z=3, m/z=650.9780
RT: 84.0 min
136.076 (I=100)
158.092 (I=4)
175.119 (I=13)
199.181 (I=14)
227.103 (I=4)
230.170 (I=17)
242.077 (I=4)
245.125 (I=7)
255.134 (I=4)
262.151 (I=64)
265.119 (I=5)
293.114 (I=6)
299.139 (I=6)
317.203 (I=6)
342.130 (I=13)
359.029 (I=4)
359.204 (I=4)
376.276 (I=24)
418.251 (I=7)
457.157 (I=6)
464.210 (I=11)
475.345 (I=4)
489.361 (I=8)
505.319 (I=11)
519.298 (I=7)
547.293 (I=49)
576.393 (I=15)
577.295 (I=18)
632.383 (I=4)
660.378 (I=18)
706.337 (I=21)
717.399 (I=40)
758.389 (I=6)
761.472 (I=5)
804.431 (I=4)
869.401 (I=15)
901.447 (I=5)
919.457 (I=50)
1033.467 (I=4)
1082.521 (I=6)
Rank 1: [TMT6plex]-STELGSDYYELSDSR - 99%
Theoretical neutral mass: 1949.9057 Da | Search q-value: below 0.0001 | Protein: Microtubule-associated protein 2 (Map2, P20357) | Taxon: Mus musculus | Measured neutral mass: 1949.912 Da | Residues whose order the peaks leave open: S12-D13
What each peak is: 136.08 immonium Y; 262.15 y2; 919.46 b7; 547.29 b3; 717.40 b5; 706.34 y6; 660.38 b4; 577.30 y5; 230.17 intact tag; 869.40 y7; 175.12 y1; 464.21 y4; 519.30 a3; 418.25 b2; 245.13 y2-NH3; 1082.52 b8; 317.20 b1; 293.11 internal YE; 265.12 internal YE-CO; 901.45 b7-H2O; 158.09 y1-NH3; 632.38 a4; 804.43 b6

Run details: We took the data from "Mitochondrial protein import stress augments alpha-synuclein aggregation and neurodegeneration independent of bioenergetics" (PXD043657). The sample was prepared from Mus musculus. Conditions of this sample: material: spinal cord, Triton X-100 insoluble fraction; extract: 0.5% Triton X-100 insoluble fraction. Digestion of the proteins employed trypsin. MS used: Orbitrap Fusion Lumos.